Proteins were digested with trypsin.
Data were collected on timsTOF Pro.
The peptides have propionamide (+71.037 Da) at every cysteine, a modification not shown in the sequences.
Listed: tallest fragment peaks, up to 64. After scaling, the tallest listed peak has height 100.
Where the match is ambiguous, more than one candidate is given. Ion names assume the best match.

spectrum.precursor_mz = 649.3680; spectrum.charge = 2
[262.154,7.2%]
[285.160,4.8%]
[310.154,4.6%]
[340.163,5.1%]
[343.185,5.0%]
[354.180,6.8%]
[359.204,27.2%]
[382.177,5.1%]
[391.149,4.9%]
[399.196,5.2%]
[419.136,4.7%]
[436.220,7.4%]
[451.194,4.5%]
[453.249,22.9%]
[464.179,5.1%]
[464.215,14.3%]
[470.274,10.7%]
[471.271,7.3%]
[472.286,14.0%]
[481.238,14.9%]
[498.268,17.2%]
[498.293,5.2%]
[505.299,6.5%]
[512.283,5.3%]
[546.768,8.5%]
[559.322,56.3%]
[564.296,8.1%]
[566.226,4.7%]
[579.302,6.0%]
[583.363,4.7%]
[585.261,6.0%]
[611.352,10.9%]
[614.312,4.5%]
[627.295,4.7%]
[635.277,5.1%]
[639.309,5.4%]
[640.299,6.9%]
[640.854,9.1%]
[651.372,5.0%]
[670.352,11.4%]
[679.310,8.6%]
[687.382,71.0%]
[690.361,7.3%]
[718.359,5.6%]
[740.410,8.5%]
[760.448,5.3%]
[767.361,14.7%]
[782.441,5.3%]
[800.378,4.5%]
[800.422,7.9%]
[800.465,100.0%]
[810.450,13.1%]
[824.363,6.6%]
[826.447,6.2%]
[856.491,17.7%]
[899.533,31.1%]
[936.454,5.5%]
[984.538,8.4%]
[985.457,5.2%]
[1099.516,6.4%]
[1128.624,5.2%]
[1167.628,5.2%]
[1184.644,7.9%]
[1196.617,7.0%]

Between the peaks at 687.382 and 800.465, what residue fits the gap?
Observed 113.083, residue mass 113.084, matched to leucine or isoleucine (L/I).

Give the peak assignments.
mz,ion
262.154,y2 +SR
359.204,y3 +P
472.286,y4 +L
559.322,y5 +S
687.382,y6 +Q
800.465,y7 +L
899.533,y8 +V
1184.644,y11 +GNN
285.160,b3 +LGN
399.196,b4 +N
498.268,b5 +V
611.352,b6 +L
826.447,b8 +QS
670.352,y6-NH3
498.293,y9-H2O++
1167.628,y11-NH3
382.177,b4-NH3
481.238,b5-NH3
470.274,a5
640.854,precursor-NH3++

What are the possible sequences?
- LGNNVLQSLPSR (near certain)

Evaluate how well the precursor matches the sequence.
m/z (calc) = 649.3648; error = +5.0 ppm.